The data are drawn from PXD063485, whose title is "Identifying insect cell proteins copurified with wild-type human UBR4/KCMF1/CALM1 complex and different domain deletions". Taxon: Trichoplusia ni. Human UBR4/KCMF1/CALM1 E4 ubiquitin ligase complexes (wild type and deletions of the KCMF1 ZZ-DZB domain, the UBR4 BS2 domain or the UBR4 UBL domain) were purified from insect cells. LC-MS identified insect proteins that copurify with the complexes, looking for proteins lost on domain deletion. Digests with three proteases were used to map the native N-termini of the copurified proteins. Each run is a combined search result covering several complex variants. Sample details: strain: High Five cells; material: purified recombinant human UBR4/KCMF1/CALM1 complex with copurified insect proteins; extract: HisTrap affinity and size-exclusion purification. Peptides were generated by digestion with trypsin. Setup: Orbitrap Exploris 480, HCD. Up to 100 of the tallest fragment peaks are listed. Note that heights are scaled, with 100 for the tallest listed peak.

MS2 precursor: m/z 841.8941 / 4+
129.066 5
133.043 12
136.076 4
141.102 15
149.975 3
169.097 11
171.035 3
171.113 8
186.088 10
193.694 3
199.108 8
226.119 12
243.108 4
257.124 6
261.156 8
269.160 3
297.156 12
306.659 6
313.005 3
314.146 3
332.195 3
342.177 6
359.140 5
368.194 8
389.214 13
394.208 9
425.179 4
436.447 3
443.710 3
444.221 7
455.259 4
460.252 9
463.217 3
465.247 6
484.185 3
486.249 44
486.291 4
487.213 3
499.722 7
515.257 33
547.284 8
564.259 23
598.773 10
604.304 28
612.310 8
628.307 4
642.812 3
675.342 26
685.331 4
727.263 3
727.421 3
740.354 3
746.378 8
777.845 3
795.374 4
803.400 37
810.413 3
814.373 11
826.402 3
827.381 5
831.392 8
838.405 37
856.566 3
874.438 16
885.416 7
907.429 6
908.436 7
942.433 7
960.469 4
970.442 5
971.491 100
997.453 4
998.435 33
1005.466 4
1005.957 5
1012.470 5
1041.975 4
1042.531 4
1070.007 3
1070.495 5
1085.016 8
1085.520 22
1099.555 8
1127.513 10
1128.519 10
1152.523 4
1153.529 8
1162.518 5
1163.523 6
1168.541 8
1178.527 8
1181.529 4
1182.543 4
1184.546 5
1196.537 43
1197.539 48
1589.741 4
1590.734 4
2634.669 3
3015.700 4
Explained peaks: 261.156 is y3 | 332.195 is y4 | 389.214 is y5 | 460.252 is y6 | 547.284 is y7 | 604.304 is y8 | 675.342 is y9 | 746.378 is y10 | 803.400 is y11 | 874.438 is y12 | 971.491 is y13 | 486.249 is y13(2+) | 1042.531 is y14 | 1099.555 is y15 | 1085.016 is y26(2+) | 444.221 is b4 | 515.257 is b5 | 612.310 is b6 | 306.659 is b6(2+) | 838.405 is b8 | 998.435 is b9 | 499.722 is b9(2+) | 1196.537 is b11 | 598.773 is b11(2+) | 1589.741 is b15 | 795.374 is b15(2+) | 1197.539 is b24(2+) | 1178.527 is b11-H2O | 810.413 is a8 | 970.442 is a9 | 1168.541 is a11 | 129.066 is internal AG | 141.102 is internal AP-CO | 169.097 is internal AP | 171.113 is internal PT-CO | 186.088 is internal GQ | 199.108 is internal PT | 226.119 is internal GAP | 243.108 is internal GQG | 257.124 is internal AGQ | 297.156 is internal PAQ | 314.146 is internal AGQG | 359.140 is internal C[+57.0215]PT | 368.194 is internal PAQA | 394.208 is internal PPAQ | 465.247 is internal PPAQA | 484.185 is internal PPEC[+57.0215] | 628.307 is internal PPAQAY | 133.043 is imm(C(cam)) | 136.076 is imm(Y) | 1590.734 is b15 iso1
Proposed sequence: RTGEAPPEC[+57.0215]PTPPAQAYGEAGQGAPAGAAGSAGAGGK
Match confidence: 0.99
Formula: C140H218N44O51S; Theoretical neutral mass: 3363.5538 Da; Mass error: -1.9 ppm; Share of listed intensity explained: 73%; Cleavages seen: 20 of 36; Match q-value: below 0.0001; Protein match: ATP-dependent helicase brm (LOC113492515, A0A7E5VBY5); Position in protein: 364-400